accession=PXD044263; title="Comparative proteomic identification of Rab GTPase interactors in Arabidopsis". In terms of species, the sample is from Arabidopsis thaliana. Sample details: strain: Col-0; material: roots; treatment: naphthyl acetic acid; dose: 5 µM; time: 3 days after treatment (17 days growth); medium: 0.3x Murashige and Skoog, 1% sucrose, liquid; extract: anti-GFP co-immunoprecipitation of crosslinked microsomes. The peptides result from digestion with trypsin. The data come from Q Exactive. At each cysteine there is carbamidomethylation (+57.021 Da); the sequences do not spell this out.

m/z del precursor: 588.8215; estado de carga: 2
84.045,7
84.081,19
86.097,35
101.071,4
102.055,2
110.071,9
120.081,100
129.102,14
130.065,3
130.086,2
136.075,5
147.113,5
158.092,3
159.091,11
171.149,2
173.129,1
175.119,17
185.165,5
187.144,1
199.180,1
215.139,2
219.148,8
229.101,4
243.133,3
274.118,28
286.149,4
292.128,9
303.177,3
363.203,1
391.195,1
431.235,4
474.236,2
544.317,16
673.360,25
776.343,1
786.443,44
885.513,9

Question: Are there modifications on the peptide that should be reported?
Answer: No reportable modification.

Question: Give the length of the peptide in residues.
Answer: Length: 10 residues.

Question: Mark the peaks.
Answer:
* 175.119 = y(1)
* 303.177 = y(2)
* 431.235 = y(3)
* 544.317 = y(4)
* 673.360 = y(5)
* 786.443 = y(6)
* 885.513 = y(7)
* 292.128 = b(3)
* 391.195 = b(4)
* 158.092 = y(1)-NH3
* 286.149 = y(2)-NH3
* 274.118 = b(3)-H2O
* 363.203 = a(4)
* 215.139 = internal LE-CO
* 243.133 = internal LE
* 84.045 = immonium E-H2O
* 86.097 = immonium L/I
* 101.071 = immonium Q
* 102.055 = immonium E
* 120.081 = immonium F

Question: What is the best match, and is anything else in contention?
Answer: GSFVLELQQR
Chance of being right: 0.99

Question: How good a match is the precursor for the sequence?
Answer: Calculation gives m/z 588.8222, hence an error of -1.2 ppm.